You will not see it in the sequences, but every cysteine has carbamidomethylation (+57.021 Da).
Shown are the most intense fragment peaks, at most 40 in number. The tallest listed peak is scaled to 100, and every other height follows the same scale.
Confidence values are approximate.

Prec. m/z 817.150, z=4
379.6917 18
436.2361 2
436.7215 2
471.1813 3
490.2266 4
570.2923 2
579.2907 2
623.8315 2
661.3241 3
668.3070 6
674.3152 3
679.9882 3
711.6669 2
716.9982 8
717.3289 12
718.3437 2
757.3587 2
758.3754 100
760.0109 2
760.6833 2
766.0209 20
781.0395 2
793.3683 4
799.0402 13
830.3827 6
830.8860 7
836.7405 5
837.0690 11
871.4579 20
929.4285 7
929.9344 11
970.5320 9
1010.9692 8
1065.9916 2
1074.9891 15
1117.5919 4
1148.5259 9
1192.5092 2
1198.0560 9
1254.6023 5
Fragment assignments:
m/z 661.3241: y(6)
m/z 758.3754: y(7) +P
m/z 379.6917: y(7)++
m/z 871.4579: y(8) +I
m/z 436.2361: y(8)++
m/z 970.5320: y(9) +V
m/z 1117.5919: y(10) +F
m/z 579.2907: b(12)++
m/z 830.3827: b(16)++
m/z 929.4285: b(18)++ +PT
m/z 1010.9692: b(19)++ +Y
m/z 674.3152: b(19)+++
m/z 1074.9891: b(20)++ +Q
m/z 716.9982: b(20)+++
m/z 1148.5259: b(21)++ +F
m/z 766.0209: b(21)+++
m/z 1198.0560: b(22)++ +V
m/z 799.0402: b(22)+++
m/z 1254.6023: b(23)++ +I
m/z 836.7405: b(23)+++
m/z 570.2923: b(12)-H2O++
m/z 1065.9916: b(20)-H2O++
m/z 471.1813: internal-PNGSD
m/z 490.2266: internal-PTYQ
m/z 717.3289: b(20)+++ iso1
m/z 830.8860: b(16)++ iso1
m/z 837.0690: b(23)+++ iso1
m/z 929.9344: b(18)++ iso1
Suggested sequence: HTGTASTSTLLSYHDSPTYQFVIPNGSDIR [very likely]
Chemical formula: C143H217N39O49
Calculated mass: 3264.5687 Da
Explained intensity: 91%
Cleavages seen: 9 of 29
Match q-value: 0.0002
Protein: Uncharacterized protein (31, Q9B090)
Residues: 66-95
Observed mass: 3264.571 Da
Order taken from the database: H1-S12, Y13-S16, P17-T18, N25-R30

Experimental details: The biological source of the sample is Mycobacterium phage Bxb1. Pelleted phage particles lysed in 5% SDS/TEAB, S-trap trypsin digestion, desalting; nanoElute 2 with Aurora C18 column, 60 min gradient, timsTOF Pro 2 DDA-PASEF. Sample details: material: purified phage particles; extract: SDS lysate, S-trap tryptic digest. The proteins were cleaved with trypsin. Which instrument? timsTOF Pro 2.